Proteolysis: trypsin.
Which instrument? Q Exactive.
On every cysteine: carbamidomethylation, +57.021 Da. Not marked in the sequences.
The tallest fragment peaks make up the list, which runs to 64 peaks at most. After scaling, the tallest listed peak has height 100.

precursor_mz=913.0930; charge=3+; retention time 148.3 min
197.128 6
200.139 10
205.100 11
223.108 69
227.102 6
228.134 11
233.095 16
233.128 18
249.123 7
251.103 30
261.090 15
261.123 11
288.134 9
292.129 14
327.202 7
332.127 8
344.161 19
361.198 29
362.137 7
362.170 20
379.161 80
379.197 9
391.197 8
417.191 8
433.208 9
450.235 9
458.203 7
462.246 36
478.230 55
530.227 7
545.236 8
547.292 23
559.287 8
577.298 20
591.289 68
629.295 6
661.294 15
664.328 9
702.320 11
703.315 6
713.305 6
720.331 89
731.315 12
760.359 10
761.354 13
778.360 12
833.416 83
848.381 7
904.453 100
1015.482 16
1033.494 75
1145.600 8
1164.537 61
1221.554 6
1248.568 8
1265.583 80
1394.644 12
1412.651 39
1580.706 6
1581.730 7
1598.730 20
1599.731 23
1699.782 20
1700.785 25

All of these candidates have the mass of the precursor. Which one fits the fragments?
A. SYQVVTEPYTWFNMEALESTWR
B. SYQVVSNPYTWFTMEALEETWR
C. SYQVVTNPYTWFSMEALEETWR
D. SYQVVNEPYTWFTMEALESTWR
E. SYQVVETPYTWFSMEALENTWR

(B)

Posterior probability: 0.99
Fragment annotation:
mz,ion
200.14,QV-CO internal
223.11,a2+
228.13,QV internal
233.10,b2-H2O+
233.13,PY-CO internal
249.12,FT internal
251.10,b2+
261.09,ME internal
261.12,PY internal
288.13,TW internal
292.13,YQ internal
327.20,QVV internal
332.13,MEA internal
344.16,PYT-H2O internal
361.20,y2+
362.14,b3-NH3+
362.17,PYT internal
379.16,b3+
391.20,YQV internal
450.24,a4+
462.25,y3+
478.23,b4+
559.29,b5-H2O+
577.30,b5+
591.29,y4+
664.33,b6+
702.32,y5-H2O+
720.33,y5+
760.36,b7-H2O+
833.42,y6+
904.45,y7+
1015.48,y8-H2O+
1033.49,y8+
1164.54,y9+
1248.57,y10-NH3+
1265.58,y10+
1394.64,y11-H2O+
1412.65,y11+
1580.71,y12-H2O+
1598.73,y12+
1599.73,y12+ 13C
1699.78,y13+
1700.79,y13+ 13C